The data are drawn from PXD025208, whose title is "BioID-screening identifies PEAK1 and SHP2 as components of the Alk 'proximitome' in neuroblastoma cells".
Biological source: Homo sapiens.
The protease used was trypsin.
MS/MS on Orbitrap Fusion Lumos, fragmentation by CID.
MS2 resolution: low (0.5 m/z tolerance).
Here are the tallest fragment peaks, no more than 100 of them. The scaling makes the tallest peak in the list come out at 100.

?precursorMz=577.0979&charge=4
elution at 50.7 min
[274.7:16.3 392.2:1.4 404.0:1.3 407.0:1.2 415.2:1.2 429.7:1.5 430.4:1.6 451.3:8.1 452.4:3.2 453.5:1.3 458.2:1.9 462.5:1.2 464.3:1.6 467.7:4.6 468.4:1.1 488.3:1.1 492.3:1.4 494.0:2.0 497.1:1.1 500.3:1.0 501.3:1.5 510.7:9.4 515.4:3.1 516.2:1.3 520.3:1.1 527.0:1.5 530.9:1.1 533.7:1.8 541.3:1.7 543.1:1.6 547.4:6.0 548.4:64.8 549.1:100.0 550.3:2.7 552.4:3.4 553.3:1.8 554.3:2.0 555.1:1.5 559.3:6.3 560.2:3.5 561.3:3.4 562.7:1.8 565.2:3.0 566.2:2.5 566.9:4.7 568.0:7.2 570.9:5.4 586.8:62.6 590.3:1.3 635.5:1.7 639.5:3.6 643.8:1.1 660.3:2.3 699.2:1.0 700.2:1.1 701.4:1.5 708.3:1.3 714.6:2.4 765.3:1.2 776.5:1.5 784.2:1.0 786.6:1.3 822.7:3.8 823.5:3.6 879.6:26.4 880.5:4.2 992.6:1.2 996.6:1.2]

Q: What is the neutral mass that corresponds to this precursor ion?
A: It comes to 2304.362 Da, via (m/z − 1.00728) × 4.

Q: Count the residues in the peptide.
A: Its length is 12 residues.

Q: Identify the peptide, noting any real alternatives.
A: (tmtpro)-LHK(tmtpro)GENIEDIPK(tmtpro) (99%)

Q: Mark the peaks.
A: 274.7 y2^2; 451.3 y1; 452.4 y1 isotope; 510.7 b8^3; 548.4 y2; 549.1 b9^3; 566.9 y7^2; 586.8 b10^3; 879.6 b10^2

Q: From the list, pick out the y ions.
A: y1, y2 and y7.

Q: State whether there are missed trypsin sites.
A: 1, namely after K3.